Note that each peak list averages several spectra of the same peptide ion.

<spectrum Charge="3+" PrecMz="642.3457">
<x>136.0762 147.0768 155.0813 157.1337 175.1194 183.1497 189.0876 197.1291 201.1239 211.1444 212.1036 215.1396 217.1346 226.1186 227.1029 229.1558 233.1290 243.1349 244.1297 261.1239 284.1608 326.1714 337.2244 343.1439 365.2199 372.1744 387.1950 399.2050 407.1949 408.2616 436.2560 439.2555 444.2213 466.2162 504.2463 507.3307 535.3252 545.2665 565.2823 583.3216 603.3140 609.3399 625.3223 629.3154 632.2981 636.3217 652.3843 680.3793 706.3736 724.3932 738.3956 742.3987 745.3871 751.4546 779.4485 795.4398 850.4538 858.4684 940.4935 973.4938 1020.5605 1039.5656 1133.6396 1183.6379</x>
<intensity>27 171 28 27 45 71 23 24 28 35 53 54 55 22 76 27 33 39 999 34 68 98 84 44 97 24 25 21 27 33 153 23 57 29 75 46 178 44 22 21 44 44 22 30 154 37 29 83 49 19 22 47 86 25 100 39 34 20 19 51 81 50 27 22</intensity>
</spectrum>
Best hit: IEELTGVPIDIISTGPDR
Assignment confidence: 85%
Close rivals: IEQ[Deamidated]LTGVPIDIISTGPDR (5%)
PTMs: none
Molecular formula: C84H141N21O30
Calculated mass: 1924.0153 Da
Intensity explained: 17%
Residues the ladder does not order: I1-E2, L4-V7, P8-I9, P16-D17
Labelled peaks, taking the likeliest candidate: 175.1194 is y1+; 387.1950 is y3+; 444.2213 is y4+; 545.2665 is y5+; 632.2981 is y6+; 745.3871 is y7+; 858.4684 is y8+; 973.4938 is y9+; 1183.6379 is y11+; 243.1349 is b2+; 372.1744 is b3+; 742.3987 is b7+; 583.3216 is y11-H2O++; 625.3223 is b6-H2O+; 724.3932 is b7-H2O+; 215.1396 is a2+

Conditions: Sample from Escherichia coli. Precursors were fragmented using HCD.